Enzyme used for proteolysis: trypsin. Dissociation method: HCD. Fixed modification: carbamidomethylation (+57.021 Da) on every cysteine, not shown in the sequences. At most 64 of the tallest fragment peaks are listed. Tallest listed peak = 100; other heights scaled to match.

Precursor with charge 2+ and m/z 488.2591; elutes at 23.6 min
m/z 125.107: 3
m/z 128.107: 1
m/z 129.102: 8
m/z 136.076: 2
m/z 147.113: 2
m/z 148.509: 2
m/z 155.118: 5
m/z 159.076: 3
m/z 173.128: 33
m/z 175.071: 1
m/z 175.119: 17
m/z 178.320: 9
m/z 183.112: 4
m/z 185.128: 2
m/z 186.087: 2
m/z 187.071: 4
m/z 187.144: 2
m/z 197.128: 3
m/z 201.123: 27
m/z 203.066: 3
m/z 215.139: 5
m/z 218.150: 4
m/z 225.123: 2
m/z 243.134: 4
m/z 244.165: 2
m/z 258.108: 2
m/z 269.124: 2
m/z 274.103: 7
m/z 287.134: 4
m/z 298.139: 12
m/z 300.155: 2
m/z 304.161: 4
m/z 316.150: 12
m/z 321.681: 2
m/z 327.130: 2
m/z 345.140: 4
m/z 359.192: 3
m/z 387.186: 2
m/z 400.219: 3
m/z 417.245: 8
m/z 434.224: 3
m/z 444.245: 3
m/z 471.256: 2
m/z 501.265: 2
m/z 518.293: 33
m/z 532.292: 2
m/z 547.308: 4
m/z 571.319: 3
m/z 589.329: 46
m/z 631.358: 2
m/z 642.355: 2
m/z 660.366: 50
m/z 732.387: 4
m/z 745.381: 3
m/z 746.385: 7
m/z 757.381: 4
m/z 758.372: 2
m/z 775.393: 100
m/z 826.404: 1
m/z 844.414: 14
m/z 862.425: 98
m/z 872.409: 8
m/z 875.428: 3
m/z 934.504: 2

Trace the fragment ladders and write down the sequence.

Precursor m/z 488.2591 at 2+ works out to 974.504 Da neutral mass.

The y ladder begins at 19.018 (water plus a proton) and is read from the C-terminus:
y1 175.119: +156.101 = R
y2 304.161: +129.042 = E
y3 417.245: +113.084 = L/I
y4 518.293: +101.048 = T
y5 589.329: +71.036 = A
y6 660.366: +71.037 = A
y7 775.393: +115.027 = D
y8 862.425: +87.032 = S
Remainder from the last y ion to MH+: 113.09 = L/I

b ions read from the N-terminal end; the starting point is a proton (1.007):
b2 201.123: +200.116 = a gap that could be L/I + S, or T + V
b3 316.150: +115.027 = D
b4 387.186: +71.036 = A

So the match is LSDAATLER, and its mass works out to 974.503 Da. The ladders do not distinguish L from I.

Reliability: 99%
Annotated peaks: 175.119: y1; 304.161: y2; 417.245: y3; 518.293: y4; 589.329: y5; 660.366: y6; 775.393: y7; 862.425: y8; 201.123: b2; 316.150: b3; 387.186: b4; 287.134: y2-NH3; 400.219: y3-NH3; 501.265: y4-NH3; 571.319: y5-H2O; 642.355: y6-H2O; 321.681: y6-H2O 2+; 757.381: y7-H2O; 758.372: y7-NH3; 844.414: y8-H2O; 183.112: b2-H2O; 298.139: b3-H2O; 173.128: a2; 359.192: a4; 159.076: DA-CO internal; 175.071: SD-CO internal; 187.071: DA internal; 187.144: TL-CO internal; 197.128: TL-H2O internal; 203.066: SD internal; 215.139: TL internal; 225.123: LE-H2O internal; 243.134: LE internal; 258.108: DAA internal; 274.103: SDA internal; 345.140: SDAA internal